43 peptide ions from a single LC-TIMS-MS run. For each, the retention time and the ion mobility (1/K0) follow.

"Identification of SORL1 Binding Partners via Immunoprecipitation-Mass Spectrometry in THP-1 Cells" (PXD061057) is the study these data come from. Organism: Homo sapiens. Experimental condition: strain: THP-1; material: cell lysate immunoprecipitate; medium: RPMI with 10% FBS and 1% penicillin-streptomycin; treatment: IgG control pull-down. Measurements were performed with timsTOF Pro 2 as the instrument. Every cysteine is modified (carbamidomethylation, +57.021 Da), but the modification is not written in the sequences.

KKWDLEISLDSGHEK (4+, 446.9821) RT 19.6 min; 1/K0 = 0.763
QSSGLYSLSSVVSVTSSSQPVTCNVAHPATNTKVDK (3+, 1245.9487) RT 27.7 min; 1/K0 = 1.197
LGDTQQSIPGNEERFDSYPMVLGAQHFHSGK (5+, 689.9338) RT 26.3 min; 1/K0 = 0.917
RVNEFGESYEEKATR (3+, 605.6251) RT 10.6 min; 1/K0 = 0.873
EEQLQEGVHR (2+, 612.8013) RT 7.3 min; 1/K0 = 0.879
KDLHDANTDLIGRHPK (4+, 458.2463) RT 9.2 min; 1/K0 = 0.741
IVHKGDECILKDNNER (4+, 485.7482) RT 8.0 min; 1/K0 = 0.822
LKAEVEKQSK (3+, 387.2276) RT 4.8 min; 1/K0 = 0.741
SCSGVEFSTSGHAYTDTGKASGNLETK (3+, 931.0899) RT 15.3 min; 1/K0 = 1.084
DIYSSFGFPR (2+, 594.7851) RT 30.5 min; 1/K0 = 0.892
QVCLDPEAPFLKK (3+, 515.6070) RT 25.0 min; 1/K0 = 0.801
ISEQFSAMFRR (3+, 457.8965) RT 22.4 min; 1/K0 = 0.753
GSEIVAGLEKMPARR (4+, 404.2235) RT 17.2 min; 1/K0 = 0.742
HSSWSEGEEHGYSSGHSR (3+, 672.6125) RT 6.5 min; 1/K0 = 0.924
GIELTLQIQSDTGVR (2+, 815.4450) RT 29.0 min; 1/K0 = 1.051
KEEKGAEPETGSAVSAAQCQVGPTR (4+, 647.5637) RT 11.9 min; 1/K0 = 0.939
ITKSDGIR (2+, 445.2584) RT 5.3 min; 1/K0 = 0.802
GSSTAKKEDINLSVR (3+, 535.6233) RT 10.6 min; 1/K0 = 0.837
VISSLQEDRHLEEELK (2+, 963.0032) RT 19.0 min; 1/K0 = 1.207
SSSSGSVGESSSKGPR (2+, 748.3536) RT 5.2 min; 1/K0 = 1.102
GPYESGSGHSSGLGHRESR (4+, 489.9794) RT 5.8 min; 1/K0 = 0.797
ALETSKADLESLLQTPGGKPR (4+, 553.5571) RT 25.5 min; 1/K0 = 0.880
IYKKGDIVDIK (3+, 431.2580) RT 11.9 min; 1/K0 = 0.796
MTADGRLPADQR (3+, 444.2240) RT 9.2 min; 1/K0 = 0.767
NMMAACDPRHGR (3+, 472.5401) RT 7.9 min; 1/K0 = 0.728
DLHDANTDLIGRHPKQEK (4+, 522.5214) RT 10.2 min; 1/K0 = 0.793
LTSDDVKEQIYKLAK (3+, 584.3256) RT 24.8 min; 1/K0 = 0.869
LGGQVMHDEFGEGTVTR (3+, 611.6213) RT 18.5 min; 1/K0 = 0.809
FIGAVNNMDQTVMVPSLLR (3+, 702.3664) RT 37.8 min; 1/K0 = 0.952
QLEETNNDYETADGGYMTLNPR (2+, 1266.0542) RT 23.2 min; 1/K0 = 1.257
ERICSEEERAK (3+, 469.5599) RT 5.6 min; 1/K0 = 0.747
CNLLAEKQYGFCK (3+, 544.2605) RT 19.0 min; 1/K0 = 0.821
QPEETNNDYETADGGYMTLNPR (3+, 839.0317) RT 28.6 min; 1/K0 = 1.070
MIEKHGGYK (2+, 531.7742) RT 2.4 min; 1/K0 = 0.857
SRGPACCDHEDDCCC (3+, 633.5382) RT 5.9 min; 1/K0 = 0.792
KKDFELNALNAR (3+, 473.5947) RT 16.4 min; 1/K0 = 0.784
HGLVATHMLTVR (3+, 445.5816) RT 16.3 min; 1/K0 = 0.794
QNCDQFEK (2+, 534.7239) RT 5.8 min; 1/K0 = 0.833
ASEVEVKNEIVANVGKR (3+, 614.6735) RT 16.8 min; 1/K0 = 0.871
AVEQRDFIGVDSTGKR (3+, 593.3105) RT 13.1 min; 1/K0 = 0.864
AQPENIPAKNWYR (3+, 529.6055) RT 16.1 min; 1/K0 = 0.778
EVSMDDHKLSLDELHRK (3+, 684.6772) RT 16.2 min; 1/K0 = 0.924
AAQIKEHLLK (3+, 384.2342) RT 9.1 min; 1/K0 = 0.692